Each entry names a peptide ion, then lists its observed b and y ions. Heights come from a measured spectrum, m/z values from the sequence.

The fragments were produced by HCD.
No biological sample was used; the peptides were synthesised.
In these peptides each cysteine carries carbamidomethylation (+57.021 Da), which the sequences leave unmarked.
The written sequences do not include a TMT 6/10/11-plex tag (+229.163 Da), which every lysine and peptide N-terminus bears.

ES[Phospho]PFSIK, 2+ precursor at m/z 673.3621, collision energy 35
359.213 360 b1+
376.276 480 y1+
489.360 180 y2+
526.211 280 b2+
576.392 250 y3+
723.460 70 y4+
770.332 40 b4+
820.513 999 y5+

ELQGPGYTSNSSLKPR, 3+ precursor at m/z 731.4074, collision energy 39
175.119 260 y1+
272.172 310 y2+
315.218 30 y3++
359.213 999 b1+
371.760 20 y4++
458.793 30 y6++
472.297 579 b2+
515.814 20 y7++
600.355 649 b3+
609.854 30 y9++
657.377 719 b4+
742.514 40 y4+
754.430 40 b5+
768.423 50 y12++
796.933 50 y13++
811.451 470 b6+
829.546 120 y5+
916.578 110 y6+
974.514 90 b7+
1009.552 50 b15++
1030.621 100 y7+
1117.653 200 y8+
1218.700 180 y9+
1381.764 50 y10+
1438.785 70 y11+
1535.838 70 y12+
1592.859 80 y13+

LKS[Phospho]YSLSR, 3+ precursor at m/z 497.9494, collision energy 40
175.119 999 y1+
262.151 100 y2+
343.254 170 b1+
350.760 220 b2++
375.235 80 y3+
462.267 130 y4+
625.330 150 y5+
659.365 10 b7++

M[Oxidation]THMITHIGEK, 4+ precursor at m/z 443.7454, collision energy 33
253.163 10 y2++
308.160 90 b3++
338.216 40 y4++
366.519 40 b7+++
373.680 170 b4++
376.276 370 y1+
406.745 90 y5++
430.222 90 b5++
457.269 70 y6++
478.253 20 b2+
480.746 100 b6++
505.318 170 y2+
549.275 90 b7++
562.340 999 y3+
579.331 70 y8++
615.312 40 b3+
675.424 110 y4+
746.353 20 b4+
859.437 30 b5+
960.484 40 b6+

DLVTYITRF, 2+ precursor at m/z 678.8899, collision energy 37
166.086 100 y1+
322.187 60 y2+
345.197 639 b1+
423.235 50 y3+
458.281 460 b2+
536.319 90 y4+
557.350 549 b3+
596.350 370 b8++
658.397 809 b4+
699.382 100 y5+
800.430 360 y6+
821.461 999 b5+
899.499 330 y7+
934.545 370 b6+
1012.583 739 y8+
1035.592 150 b7+

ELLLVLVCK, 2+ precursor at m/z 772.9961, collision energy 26
359.213 310 b1+
376.276 400 y1+
472.297 220 b2+
536.306 639 y2+
585.381 639 b3+
635.375 589 y3+
698.465 749 b4+
748.459 999 y4+
797.533 819 b5+
847.527 709 y5+
910.617 579 b6+
960.611 529 y6+
1009.686 350 b7+
1073.695 460 y7+
1169.717 200 b8+
1186.779 220 y8+